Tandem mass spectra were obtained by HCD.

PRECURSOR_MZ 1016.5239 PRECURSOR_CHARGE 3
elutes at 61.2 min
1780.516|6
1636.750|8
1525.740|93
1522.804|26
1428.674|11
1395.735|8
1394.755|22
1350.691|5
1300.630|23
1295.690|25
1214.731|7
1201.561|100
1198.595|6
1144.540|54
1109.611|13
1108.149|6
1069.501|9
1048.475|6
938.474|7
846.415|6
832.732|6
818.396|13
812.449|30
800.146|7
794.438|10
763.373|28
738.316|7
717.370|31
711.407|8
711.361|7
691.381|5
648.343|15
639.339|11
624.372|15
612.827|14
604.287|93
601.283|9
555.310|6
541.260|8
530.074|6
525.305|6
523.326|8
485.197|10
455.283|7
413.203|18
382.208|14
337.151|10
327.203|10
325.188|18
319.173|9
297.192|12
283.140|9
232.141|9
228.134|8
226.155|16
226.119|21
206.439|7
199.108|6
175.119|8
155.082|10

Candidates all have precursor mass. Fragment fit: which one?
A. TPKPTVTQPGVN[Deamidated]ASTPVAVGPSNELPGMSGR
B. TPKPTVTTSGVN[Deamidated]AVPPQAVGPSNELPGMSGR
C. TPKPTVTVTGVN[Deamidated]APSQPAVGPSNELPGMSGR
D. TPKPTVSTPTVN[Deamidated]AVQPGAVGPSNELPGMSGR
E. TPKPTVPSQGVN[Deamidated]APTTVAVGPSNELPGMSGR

The answer is TPKPTVSTPTVN[Deamidated]AVQPGAVGPSNELPGMSGR, option D. In terms of matched b and y ions, the counts are 14 for A, 14 for B, 14 for C, 26 for D and 14 for E.

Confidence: near certain
Fragment assignments: 175.119 [y1], 232.141 [y2], 319.173 [y3], 604.287 [y6], 717.370 [y7], 846.415 [y8], 1144.540 [y11], 1201.561 [y12], 601.283 [y12^2], 1300.630 [y13], 1428.674 [y15], 1525.740 [y16], 763.373 [y16^2], 199.108 [b2], 327.203 [b3], 525.305 [b5], 624.372 [b6], 711.407 [b7], 812.449 [b8], 1109.611 [b11], 555.310 [b11^2], 612.827 [b12^2], 1295.690 [b13], 648.343 [b13^2], 1394.755 [b14], 1522.804 [b15], 1636.750 [y17-NH3], 818.396 [y17-H2O^2], 794.438 [b8-H2O], 639.339 [b13-H2O^2], 155.082 [int. PG], 226.119 [int. QP], 226.155 [int. PK], 228.134 [int. VQ], 283.140 [int. QPG], 325.188 [int. VQP], 382.208 [int. VQPG], 413.203 [int. PTVN[Deamidated]], 523.326 [int. PKPTV], 541.260 [int. PSNEL]